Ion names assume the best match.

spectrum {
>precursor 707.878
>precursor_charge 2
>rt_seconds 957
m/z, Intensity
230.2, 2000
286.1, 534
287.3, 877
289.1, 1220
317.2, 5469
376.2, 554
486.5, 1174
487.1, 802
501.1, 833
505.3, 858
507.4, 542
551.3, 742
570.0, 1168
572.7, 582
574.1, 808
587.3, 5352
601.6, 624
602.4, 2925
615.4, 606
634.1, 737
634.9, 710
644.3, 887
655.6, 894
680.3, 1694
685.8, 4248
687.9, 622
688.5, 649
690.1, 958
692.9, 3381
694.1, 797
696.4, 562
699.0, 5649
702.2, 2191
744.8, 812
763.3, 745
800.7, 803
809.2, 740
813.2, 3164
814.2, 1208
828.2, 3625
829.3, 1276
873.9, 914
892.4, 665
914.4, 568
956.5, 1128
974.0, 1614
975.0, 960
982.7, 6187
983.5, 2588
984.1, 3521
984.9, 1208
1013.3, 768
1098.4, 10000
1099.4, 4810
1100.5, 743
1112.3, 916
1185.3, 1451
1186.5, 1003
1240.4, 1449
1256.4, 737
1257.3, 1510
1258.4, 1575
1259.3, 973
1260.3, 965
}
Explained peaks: 587.3 (y5) | 813.2 (y7) | 914.4 (y8) | 1098.4 (y10) | 317.2 (b1) | 501.1 (b3) | 602.4 (b4) | 828.2 (b6) | 956.5 (b7) | 1013.3 (b8) | 1112.3 (b9) | 1240.4 (b10) | 286.1 (y2-NH3) | 289.1 (a1) | 574.1 (a4) | 699.0 (parent-H2O++) | 814.2 (y7 isotope) | 829.3 (b6 isotope) | 1099.4 (y10 isotope)
Interpretation: [TMT6plex]-SPSTPEQGVQR
Posterior probability: 99%
Cleavages seen: 8 of 10
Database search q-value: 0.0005
Measured neutral mass: 1413.741 Da
Order not shown by the fragments: P2-S3, P5-E6

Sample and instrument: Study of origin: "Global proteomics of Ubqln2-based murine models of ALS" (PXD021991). The study covers Homo sapiens and Mus musculus. Conditions of this sample: material: hippocampus; tmt channels: Ubqln2 knockout and wild type littermates mixed; method: TMT10-plex SPS-MS3, Orbitrap Fusion; fraction: 7. Peptides were produced with trypsin as the protease. Fragmentation type: CID. Fragment tolerance: 0.5 m/z.